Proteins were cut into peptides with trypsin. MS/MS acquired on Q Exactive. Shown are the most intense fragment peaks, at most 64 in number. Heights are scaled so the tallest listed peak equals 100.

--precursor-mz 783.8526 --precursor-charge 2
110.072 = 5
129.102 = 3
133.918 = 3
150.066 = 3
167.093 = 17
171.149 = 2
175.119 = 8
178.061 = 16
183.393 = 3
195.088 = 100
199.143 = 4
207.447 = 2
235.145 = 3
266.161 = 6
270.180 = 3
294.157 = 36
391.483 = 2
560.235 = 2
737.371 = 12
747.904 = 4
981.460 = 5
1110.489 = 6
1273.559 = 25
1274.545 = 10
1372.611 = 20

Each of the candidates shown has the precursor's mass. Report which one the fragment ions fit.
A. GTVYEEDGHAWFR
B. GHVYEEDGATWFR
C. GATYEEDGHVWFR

Option B. Matching the b and y ions to the spectrum gives 1 for A, 8 for B and 1 for C.

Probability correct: 99%
Explained peaks: 110.072 immonium H, 167.093 a2, 175.119 y1, 195.088 b2, 266.161 a3, 294.157 b3, 737.371 y6, 981.460 y8, 1110.489 y9, 1273.559 y10, 1372.611 y11